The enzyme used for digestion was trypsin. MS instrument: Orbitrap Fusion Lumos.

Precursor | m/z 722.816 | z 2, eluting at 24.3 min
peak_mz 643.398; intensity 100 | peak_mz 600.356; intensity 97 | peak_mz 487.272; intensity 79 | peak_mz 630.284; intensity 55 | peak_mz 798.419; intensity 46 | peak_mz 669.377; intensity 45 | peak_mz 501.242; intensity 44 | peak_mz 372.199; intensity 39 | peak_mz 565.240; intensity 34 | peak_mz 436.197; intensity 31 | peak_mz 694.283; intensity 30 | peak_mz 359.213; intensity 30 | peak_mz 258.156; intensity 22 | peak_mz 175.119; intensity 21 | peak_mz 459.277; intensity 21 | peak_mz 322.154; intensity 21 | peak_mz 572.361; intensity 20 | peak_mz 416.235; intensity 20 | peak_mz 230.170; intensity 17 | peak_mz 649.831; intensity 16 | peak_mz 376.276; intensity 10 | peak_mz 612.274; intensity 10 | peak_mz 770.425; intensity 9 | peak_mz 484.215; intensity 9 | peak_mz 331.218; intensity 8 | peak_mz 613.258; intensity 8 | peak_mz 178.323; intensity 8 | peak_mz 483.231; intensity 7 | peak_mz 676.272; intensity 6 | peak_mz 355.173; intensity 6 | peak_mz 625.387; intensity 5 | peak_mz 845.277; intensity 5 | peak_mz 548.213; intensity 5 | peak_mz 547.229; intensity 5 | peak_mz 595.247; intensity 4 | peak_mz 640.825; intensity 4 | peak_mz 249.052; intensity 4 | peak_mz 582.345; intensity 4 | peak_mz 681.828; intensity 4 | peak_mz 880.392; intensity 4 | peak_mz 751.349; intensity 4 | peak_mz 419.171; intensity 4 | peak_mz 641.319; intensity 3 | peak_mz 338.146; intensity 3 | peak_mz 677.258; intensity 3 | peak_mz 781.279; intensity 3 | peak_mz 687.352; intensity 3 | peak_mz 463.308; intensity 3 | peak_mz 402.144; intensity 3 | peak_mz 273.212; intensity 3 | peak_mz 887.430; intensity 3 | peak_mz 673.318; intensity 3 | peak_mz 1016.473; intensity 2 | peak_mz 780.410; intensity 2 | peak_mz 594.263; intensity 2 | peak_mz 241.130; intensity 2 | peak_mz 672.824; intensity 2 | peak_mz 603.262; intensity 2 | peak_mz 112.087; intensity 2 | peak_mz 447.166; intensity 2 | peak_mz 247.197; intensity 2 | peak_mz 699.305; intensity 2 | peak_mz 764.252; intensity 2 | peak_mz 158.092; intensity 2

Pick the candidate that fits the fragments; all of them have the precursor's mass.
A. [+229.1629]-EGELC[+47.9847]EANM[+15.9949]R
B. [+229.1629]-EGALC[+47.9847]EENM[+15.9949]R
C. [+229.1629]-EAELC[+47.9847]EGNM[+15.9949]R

Best fit: B

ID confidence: 90%
Peak assignments: 112.09 is imm(R-NH3) | 158.09 is y1-NH3+ | 175.12 is y1+ | 230.17 is cleaved tag | 258.16 is y2-CH4SO+ | 322.15 is y2+ | 331.22 is a1+ | 359.21 is b1+ | 372.20 is y3-CH4SO+ | 416.24 is b2+ | 419.17 is y3-NH3+ | 436.20 is y3+ | 459.28 is a3+ | 487.27 is b3+ | 501.24 is y4-CH4SO+ | 547.23 is y4-H2O+ | 548.21 is y4-NH3+ | 565.24 is y4+ | 572.36 is a4+ | 582.35 is b4-H2O+ | 600.36 is b4+ | 630.28 is y5-CH4SO+ | 676.27 is y5-H2O+ | 677.26 is y5-NH3+ | 694.28 is y5+ | 751.35 is b5+ | 781.28 is y6-CH4SO+ | 845.28 is y6+ | 880.39 is b6+